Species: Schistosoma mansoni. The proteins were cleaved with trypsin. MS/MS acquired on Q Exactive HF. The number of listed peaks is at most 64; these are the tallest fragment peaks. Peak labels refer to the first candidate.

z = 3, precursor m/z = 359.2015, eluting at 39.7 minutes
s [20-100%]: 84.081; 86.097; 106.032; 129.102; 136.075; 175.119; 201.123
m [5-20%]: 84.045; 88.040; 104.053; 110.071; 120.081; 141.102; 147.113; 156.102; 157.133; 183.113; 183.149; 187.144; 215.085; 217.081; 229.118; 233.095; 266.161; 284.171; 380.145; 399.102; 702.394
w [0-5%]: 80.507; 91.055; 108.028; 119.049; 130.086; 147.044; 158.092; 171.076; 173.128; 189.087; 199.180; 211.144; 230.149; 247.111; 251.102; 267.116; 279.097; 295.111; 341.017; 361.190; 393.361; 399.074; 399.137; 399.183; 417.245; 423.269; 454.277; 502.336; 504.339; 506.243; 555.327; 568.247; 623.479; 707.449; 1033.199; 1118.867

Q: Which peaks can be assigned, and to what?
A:
- 84.081: Imm-K-NH3
- 86.097: Imm-L/I
- 110.071: Imm-H
- 120.081: Imm-F
- 129.102: y1-H2O
- 130.086: y1-NH3
- 136.075: Imm-Y
- 147.113: y1
- 266.161: y2-H2O
- 284.171: y2
- 454.277: y4
- 555.327: y5
- 702.394: y6

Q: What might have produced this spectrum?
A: YPIFTAVHK, probability 0.98